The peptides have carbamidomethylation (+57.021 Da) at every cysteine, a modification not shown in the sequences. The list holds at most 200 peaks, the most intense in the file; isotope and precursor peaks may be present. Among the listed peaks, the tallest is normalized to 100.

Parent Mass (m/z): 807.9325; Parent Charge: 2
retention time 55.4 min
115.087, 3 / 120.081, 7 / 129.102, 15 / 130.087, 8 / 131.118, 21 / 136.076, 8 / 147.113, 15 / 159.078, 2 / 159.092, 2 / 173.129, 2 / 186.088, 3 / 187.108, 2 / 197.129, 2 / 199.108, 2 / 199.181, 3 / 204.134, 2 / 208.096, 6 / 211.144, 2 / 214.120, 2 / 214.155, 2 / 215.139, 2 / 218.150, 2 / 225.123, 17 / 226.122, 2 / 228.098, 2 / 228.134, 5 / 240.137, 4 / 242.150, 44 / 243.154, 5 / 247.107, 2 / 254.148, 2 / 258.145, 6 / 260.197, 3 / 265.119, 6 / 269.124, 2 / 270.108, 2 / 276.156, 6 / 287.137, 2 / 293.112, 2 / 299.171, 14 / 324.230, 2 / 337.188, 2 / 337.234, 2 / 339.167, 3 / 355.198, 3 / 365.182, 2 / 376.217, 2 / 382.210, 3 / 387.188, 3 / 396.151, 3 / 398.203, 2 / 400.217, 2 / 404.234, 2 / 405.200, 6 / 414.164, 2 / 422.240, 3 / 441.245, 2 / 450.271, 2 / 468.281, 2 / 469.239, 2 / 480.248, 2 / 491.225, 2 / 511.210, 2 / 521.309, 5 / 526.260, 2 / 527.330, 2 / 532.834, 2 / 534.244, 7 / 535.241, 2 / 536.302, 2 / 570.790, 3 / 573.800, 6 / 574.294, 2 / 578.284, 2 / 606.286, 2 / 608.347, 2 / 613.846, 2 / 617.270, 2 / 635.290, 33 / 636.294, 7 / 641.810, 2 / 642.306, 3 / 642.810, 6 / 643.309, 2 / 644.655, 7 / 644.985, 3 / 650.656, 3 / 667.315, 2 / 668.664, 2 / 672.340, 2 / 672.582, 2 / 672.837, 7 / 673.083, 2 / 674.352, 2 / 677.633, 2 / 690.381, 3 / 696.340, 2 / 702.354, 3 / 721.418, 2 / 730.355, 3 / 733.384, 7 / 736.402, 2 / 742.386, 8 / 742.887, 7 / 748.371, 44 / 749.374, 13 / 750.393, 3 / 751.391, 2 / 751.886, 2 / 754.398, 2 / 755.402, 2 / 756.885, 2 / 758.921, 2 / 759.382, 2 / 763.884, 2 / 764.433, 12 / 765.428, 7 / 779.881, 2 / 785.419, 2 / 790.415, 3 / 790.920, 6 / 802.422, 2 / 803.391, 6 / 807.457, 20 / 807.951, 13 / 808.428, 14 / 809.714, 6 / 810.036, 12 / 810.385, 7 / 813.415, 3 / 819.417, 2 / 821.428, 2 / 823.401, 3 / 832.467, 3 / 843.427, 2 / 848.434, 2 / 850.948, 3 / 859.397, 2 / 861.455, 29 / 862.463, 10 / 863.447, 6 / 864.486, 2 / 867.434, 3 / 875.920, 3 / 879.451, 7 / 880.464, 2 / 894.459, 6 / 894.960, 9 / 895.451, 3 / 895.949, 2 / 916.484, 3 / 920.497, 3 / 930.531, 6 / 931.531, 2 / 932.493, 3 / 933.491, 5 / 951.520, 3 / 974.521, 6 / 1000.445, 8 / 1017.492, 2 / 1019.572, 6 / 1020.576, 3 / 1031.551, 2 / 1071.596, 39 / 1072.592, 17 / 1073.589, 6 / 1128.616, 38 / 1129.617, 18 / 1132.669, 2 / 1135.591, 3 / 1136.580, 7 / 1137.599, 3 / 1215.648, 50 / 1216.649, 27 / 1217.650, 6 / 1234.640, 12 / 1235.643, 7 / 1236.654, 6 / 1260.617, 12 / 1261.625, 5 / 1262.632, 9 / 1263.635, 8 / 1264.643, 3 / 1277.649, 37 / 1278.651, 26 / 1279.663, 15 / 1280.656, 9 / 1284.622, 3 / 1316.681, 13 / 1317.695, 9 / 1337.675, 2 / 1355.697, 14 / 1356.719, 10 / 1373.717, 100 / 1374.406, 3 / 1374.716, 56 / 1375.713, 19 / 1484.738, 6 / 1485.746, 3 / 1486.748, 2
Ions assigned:
y1-H2O 129.102
y1-NH3 130.087
y1 147.113
internal GT 159.078
internal QG 186.088
internal LT-H2O 197.129
internal PL 211.144
a2 214.155
internal LT 215.139
b2-NH3 225.123
b2 242.150
b2 13C 243.154
y2-H2O 258.145
internal QGT-H2O 269.124
y2 276.156
internal QGT 287.137
b3 299.171
internal PLL 324.230
internal SGPL 355.198
b4-H2O 382.210
y3-H2O 387.188
b4 400.217
y3 405.200
b5-H2O 469.239
b6-H2O 526.260
y4 534.244
y9^2+ 536.302
y5-H2O 617.270
y5 635.290
y5 13C 636.294
y6-H2O 730.355
b8-H2O 736.402
y14-H2O^2+ 742.386
y14-H2O^2+ 13C 742.887
y6 748.371
y6 13C 749.374
b8 754.398
y7 861.455
y7 13C 862.463
y9 1071.596
y9 13C 1072.592
y9 13C2 1073.589
y10 1128.616
y10 13C 1129.617
y11 1215.648
y11 13C 1216.649
y11 13C2 1217.650
y12 1316.681
y12 13C 1317.695
y13-H2O 1355.697
y13 1373.717
y13 13C 1374.716
y13 13C2 1375.713
y14-NH3 1484.738
y14-NH3 13C 1485.746
y14-NH3 13C2 1486.748
Possible identities:
#1 LQGTSGPLLLTEEEK - 0.99
PTMs: none; Chemical formula: C70H119N17O26; Monoisotopic mass: 1613.8512 Da; Share of listed intensity explained: 54%; Cleavages seen: 12 of 14

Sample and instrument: This one is from Homo sapiens. Sample details: strain: U2OS; treatment: hydroxyurea; time: 24 h; extract: His10-SUMO-2 conjugate purification (denaturing). The peptides come from proteins digested with trypsin. Method used for fragmentation: HCD.